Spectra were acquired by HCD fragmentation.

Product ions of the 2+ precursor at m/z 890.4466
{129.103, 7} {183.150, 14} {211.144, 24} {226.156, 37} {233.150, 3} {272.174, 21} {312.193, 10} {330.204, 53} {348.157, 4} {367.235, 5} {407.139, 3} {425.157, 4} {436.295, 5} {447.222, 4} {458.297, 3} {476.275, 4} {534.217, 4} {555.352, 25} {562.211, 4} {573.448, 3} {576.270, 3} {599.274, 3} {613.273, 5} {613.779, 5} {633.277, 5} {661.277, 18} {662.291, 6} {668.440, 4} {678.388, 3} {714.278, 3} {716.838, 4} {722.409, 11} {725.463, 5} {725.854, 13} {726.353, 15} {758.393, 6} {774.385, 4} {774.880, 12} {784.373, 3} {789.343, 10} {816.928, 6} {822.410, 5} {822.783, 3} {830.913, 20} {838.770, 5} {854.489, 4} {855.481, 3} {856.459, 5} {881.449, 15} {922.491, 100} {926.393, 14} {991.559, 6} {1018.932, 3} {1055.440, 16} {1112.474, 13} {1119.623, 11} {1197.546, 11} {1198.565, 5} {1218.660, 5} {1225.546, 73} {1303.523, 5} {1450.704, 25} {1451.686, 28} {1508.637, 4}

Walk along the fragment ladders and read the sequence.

The neutral mass of the precursor (m/z 890.4466, 2+) is 1778.879 Da.

y ions: C-terminus first, starting mass water plus a proton (19.018):
y2 233.150: +214.132 = a mass that would fit L/I + T
y3 330.204: +97.054 = P
y4 458.297: +128.093 = K
y5 555.352: +97.055 = P
y6 668.440: +113.088 = L/I
y7 725.463: +57.023 = G
y8 854.489: +129.026 = E
y9 991.559: +137.070 = H
y10 1119.623: +128.064 = Q
Intact peptide (MH+) less the final y ion: 660.26 = unidentified residues

Stepping through the b ions from the N-terminus, beginning from a proton (1.007):
b 425.157: +424.150 = unidentified residues
b 562.211: +137.054 = H
b 661.277: +99.066 = V
b 789.343: +128.066 = Q
b 926.393: +137.050 = H
b 1055.440: +129.047 = E
b 1112.474: +57.034 = G
b 1225.546: +113.072 = L/I
b 1450.704: +225.158 = a mass that would fit K + P
From the last b ion to the whole peptide (MH+ - H2O): 311.17 = unidentified residues

Putting the steps together: (424.150 Da)HVQHEGLPKP(214.132 Da). This is not a full sequence. Any L could be I.

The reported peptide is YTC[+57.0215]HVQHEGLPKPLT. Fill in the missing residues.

- YTC[+57.0215]: calculated 424.142, observed 424.150
- LT: calculated 214.132, observed 214.132
The peptide's calculated mass is 1778.877 Da.

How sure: high, 99%
Marked peaks:
internal-LP-CO 183.150
internal-LP 211.144
internal-PK 226.156
y2+ 233.150
y3-H2O+ 312.193
y3+ 330.204
b3-H2O+ 407.139
b3+ 425.157
internal-LPKP 436.295
y4+ 458.297
a4+ 534.217
y5+ 555.352
b4+ 562.211
b10++ 613.273
b10++ isotope 613.779
b5+ 661.277
y6+ 668.440
y12++ 678.388
b12-H2O++ 716.838
y7+ 725.463
b12++ 725.854
b12++ isotope 726.353
y13++ 758.393
b13++ 774.385
b6+ 789.343
b14-NH3++ 822.410
b14++ 830.913
y8+ 854.489
prec-H2O++ 881.449
b7+ 926.393
y9+ 991.559
b8+ 1055.440
b9+ 1112.474
y10+ 1119.623
a10+ 1197.546
y11+ 1218.660
b10+ 1225.546
b12+ 1450.704